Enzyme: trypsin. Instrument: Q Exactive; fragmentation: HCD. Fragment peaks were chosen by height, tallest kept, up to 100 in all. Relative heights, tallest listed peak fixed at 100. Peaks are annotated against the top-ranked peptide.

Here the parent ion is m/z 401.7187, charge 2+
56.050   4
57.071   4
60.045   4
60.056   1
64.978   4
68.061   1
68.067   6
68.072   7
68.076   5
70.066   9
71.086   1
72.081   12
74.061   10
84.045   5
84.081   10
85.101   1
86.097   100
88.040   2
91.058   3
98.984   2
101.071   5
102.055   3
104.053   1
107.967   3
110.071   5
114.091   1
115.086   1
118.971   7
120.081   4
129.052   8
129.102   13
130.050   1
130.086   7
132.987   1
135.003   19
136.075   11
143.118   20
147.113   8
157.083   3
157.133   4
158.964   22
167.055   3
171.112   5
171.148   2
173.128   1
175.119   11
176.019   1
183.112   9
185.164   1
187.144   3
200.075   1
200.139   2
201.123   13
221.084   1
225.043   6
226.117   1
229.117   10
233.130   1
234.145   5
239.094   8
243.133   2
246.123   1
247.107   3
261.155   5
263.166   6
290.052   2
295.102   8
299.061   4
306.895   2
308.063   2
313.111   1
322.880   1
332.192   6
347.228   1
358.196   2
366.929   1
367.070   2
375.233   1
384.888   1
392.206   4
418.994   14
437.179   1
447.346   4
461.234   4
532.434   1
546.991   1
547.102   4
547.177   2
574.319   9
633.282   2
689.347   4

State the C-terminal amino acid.
Lysine, K.

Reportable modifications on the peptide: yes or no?
Nope.

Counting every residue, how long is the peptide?
7 amino acid residues.

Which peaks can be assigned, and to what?
y1 (147.113), y2 (261.155), y3 (332.192), y4 (461.234), y5 (574.319), y6 (689.347), b2 (229.117), y1-H2O (129.102), y1-NH3 (130.086), a2 (201.123), E-H2O immonium (84.045), K-NH3 immonium (84.081), L/I immonium (86.097), D immonium (88.040), E immonium (102.055)

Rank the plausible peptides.
- LDLEANK (99%)

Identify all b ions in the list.
b2.